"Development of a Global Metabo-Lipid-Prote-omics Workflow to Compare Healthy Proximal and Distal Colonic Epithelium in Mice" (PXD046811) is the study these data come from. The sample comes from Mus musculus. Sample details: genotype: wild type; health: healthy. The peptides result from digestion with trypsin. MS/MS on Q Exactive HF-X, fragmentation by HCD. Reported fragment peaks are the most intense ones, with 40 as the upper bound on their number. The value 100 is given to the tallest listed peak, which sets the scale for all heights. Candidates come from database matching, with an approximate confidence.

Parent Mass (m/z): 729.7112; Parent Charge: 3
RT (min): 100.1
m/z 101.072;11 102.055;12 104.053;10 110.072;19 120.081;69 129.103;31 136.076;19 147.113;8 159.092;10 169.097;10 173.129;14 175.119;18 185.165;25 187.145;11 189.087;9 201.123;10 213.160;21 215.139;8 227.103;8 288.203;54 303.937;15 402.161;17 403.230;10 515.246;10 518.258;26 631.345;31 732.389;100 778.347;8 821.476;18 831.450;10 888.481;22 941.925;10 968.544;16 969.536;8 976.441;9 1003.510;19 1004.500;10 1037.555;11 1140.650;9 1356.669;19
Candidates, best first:
* VLIMHGGLFSEDGVTLDDIR 99%
Mods: none; Molecular formula: C96H155N25O31S; Calculated mass: 2186.1042 Da; Measured neutral mass: 2186.112 Da; Residues the ladder does not order: V1-L2, I3-L8, S10-E11
Fragment annotation:
102.055	imm. E
104.053	imm. M
110.072	imm. H
120.081	imm. F
173.129	int. VT-CO
175.119	y1
185.165	a2
187.145	int. TL-CO
201.123	int. VT
213.160	b2
215.139	int. TL
288.203	y2
403.230	y3
518.258	y4
631.345	y5
732.389	y6
821.476	b8
831.450	y7
888.481	y8
968.544	b9
1003.510	y9
1037.555	b10-H2O
1356.669	b13